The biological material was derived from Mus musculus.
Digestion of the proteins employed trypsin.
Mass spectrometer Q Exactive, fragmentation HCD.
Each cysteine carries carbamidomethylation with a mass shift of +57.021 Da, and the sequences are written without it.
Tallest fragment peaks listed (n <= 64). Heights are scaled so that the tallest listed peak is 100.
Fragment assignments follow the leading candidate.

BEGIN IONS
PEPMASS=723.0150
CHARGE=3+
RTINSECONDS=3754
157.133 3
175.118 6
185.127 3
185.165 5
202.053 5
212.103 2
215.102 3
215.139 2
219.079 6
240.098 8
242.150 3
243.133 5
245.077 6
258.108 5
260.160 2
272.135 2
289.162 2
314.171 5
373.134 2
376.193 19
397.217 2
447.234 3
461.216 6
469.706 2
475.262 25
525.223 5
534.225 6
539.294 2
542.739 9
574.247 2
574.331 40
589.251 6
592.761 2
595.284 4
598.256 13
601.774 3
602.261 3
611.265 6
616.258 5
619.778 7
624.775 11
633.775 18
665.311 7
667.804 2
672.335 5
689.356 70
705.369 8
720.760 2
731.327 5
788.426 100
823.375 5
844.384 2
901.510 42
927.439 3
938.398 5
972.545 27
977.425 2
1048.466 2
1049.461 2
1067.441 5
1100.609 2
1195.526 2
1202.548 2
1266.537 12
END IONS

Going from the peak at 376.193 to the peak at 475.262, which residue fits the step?
The spacing comes out at 99.069. That corresponds to valine (V), residue mass 99.068.

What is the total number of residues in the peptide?
19 residues.

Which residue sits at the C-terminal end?
R, that is, arginine.

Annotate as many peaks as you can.
y1 +R at 175.118, y2 +N at 289.162, y3 +S at 376.193, y4 +V at 475.262, y5 +V at 574.331, y6 +D at 689.356, y7 +V at 788.426, y8 +I at 901.510, y9 +A at 972.545, y10 +Q at 1100.609, b2 +AM[Oxidation] at 219.079, b3 +K[GG] at 461.216, b5 +GF at 665.311, b7 +GT at 823.375, b8 +D at 938.398, b8^2+ at 469.706, b9 +E at 1067.441, b9^2+ at 534.225, b10^2+ +Q at 598.256, b11 +A at 1266.537, b11^2+ at 633.775, y2-17 at 272.135, y6-17 at 672.335, b3-64 at 397.217, b9-18^2+ at 525.223, b10-18^2+ at 589.251, b11-64 at 1202.548, b11-18^2+ at 624.775, int(AI-28) at 157.133, int(AI) at 185.127, int(VD) at 215.102, int(EQ-18) at 240.098, int(DE) at 245.077, int(EQ) at 258.108, int(VDV) at 314.171, int(DEQ) at 373.134, int(K[GG]GF) at 447.234

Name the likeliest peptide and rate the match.
AM[Oxidation]K[GG]GFGTDEQAIVDVVSNR - 90%

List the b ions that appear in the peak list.
b2, b3, b5, b7, b8, b9, b10 and b11.